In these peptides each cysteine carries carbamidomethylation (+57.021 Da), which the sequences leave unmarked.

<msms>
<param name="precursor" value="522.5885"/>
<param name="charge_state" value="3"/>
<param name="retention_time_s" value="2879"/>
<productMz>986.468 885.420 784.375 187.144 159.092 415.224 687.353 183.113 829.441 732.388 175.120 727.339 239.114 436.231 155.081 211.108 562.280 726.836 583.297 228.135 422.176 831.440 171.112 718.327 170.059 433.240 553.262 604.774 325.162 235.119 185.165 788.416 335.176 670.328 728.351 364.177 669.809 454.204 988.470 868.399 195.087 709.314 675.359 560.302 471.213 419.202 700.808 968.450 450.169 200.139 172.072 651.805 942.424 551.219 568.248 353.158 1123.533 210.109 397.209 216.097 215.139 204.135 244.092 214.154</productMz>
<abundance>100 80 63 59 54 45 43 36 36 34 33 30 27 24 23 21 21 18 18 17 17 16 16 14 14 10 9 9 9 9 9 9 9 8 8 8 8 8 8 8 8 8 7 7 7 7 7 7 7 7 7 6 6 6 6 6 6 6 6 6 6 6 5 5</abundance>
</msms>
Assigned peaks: 175.120 (y1 +R) | 436.231 (y3 +NF) | 583.297 (y4 +F) | 364.177 (y6 2+ +SG) | 784.375 (y7 +G) | 885.420 (y8 +T) | 986.468 (y9 +T) | 1123.533 (y10 +H) | 669.809 (y13 2+ +GGT) | 726.836 (y14 2+ +N) | 228.135 (b2 +IN) | 419.202 (y3-NH3) | 210.109 (y3-NH3 2+) | 868.399 (y8-NH3) | 968.450 (y9-H2O) | 553.262 (y10-H2O 2+) | 718.327 (y14-NH3 2+) | 211.108 (b2-NH3) | 562.280 (b6-H2O) | 200.139 (a2) | 172.072 (int. NG) | 216.097 (int. GGT) | 239.114 (int. TH) | 353.158 (int. GGTH) | 727.339 (y14 2+ 13C)
Proposed peptide: INGGTHTTGSGFNFR
How sure: 99%
Also possible: none
Modified residues: none
Molecular formula: C67H100N22O22
Calculated mass: 1564.7383 Da
Share of listed intensity explained: 48%
Backbone bonds with an ion: 10 of 14

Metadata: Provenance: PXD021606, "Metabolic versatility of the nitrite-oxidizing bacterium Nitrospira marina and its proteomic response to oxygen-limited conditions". Species sampled: Nitrospira marina Nb-295. Sample conditions: strain: Nb-295; material: cells. Cleavage enzyme: trypsin. Instrument for these spectra: Q Exactive.